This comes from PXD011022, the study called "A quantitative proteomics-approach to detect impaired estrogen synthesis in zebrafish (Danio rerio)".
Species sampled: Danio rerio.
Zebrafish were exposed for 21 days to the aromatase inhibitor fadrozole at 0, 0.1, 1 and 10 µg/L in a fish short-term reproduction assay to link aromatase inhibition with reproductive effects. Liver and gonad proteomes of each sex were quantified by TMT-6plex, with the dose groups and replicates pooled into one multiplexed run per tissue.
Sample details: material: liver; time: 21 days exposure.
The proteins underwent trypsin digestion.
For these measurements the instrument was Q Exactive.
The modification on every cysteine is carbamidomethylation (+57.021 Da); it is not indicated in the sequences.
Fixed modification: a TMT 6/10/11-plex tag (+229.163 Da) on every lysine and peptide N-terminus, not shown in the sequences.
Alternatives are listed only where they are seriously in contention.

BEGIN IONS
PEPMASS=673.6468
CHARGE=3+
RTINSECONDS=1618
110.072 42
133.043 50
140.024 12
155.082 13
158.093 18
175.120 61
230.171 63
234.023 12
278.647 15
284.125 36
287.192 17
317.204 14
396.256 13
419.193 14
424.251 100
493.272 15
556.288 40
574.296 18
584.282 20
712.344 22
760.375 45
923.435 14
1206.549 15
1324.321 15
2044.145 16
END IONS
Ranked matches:
#1 GHCQTPGEYWLGNDR 0.99
Modifications: only the fixed ones
Monoisotopic mass: 2017.9267 Da
Error: -4.0 ppm
Cleavages seen: 9 of 14
Protein match: Fibrinogen beta chain (fgb, Q6NYE1)
Organism: Danio rerio
Stretches of unproven order: P6-E8, L11-D14
Ions assigned: {"y1 +R": 175.120, "y5": 574.296, "y6 +W": 760.375, "y7 +Y": 923.435, "y10 +PGE": 1206.549, "b1 +G": 287.192, "b2 +H": 424.251, "b3 +C": 584.282, "b4 +Q": 712.344, "y1-NH3": 158.093, "y5-H2O^2+": 278.647, "a2": 396.256, "a3": 556.288, "internal PG": 155.082, "internal PGE": 284.125, "Imm-H": 110.072, "Imm-C(cam)": 133.043, "cleaved tag": 230.171}